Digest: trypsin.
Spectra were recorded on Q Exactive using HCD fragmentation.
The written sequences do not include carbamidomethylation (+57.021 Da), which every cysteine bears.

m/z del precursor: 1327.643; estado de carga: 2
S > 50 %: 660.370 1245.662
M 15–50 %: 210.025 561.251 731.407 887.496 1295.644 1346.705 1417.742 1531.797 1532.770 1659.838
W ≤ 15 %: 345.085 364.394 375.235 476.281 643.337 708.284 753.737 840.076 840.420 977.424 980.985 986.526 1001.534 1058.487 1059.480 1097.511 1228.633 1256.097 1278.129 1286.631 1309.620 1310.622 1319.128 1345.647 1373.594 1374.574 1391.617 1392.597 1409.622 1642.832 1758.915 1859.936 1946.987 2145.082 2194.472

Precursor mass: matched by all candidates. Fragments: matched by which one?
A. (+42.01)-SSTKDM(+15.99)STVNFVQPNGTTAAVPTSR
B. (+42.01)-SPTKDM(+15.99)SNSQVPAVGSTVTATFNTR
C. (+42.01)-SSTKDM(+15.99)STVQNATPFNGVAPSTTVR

Chosen: C ((+42.01)-SSTKDM(+15.99)STVQNATPFNGVAPSTTVR).

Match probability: 0.99
Peak labels:
375.235: y3
476.281: y4
561.251: b5
643.337: y6-NH3
660.370: y6
708.284: b6
731.407: y7
887.496: y9
977.424: b9-H2O
1001.534: y10
1228.633: y12-NH3
1245.662: y12
1295.644: prec-CH4SO^2
1319.128: prec-NH3^2
1346.705: y13
1391.617: b13-H2O
1392.597: b13-NH3
1409.622: b13
1417.742: y14
1531.797: y15
1642.832: y16-NH3
1659.838: y16
1758.915: y17
1859.936: y18
1946.987: y19